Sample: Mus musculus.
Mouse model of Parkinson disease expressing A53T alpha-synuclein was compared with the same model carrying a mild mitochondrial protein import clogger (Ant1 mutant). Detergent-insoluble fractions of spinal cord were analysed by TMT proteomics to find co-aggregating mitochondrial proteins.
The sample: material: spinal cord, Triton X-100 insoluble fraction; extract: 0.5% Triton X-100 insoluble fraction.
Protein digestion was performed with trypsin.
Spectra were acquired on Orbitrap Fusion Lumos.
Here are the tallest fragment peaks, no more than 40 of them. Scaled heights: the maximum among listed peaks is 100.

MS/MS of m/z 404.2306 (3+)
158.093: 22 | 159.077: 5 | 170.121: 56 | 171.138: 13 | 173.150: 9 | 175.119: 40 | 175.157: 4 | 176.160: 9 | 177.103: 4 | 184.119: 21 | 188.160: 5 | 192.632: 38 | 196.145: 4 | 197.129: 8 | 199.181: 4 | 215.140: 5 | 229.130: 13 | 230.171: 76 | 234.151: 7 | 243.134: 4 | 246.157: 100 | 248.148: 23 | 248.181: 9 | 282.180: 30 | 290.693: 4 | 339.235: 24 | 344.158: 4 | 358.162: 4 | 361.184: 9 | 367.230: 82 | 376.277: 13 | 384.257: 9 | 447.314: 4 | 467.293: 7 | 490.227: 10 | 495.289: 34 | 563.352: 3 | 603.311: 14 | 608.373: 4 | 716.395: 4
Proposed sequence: (tmt)-HQLLEDAR, 99%
Elemental formula: C49[13C]4H88N15[15N]O16
Monoisotopic mass: 1209.6669 Da
Share of listed intensity explained: 68%
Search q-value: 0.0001
Annotation: 175.119 (y1 +R) | 246.157 (y2 +A) | 361.184 (y3 +D) | 490.227 (y4 +E) | 603.311 (y5 +L) | 716.395 (y6 +L) | 367.230 (b1 +(tmt)-H) | 184.119 (b1 2+) | 495.289 (b2 +Q) | 248.148 (b2 2+) | 608.373 (b3 +L) | 158.093 (y1-NH3) | 229.130 (y2-NH3) | 344.158 (y3-NH3) | 339.235 (a1) | 467.293 (a2) | 215.140 (LE-CO internal) | 243.134 (LE internal) | 358.162 (LED internal) | 230.171 (whole tag)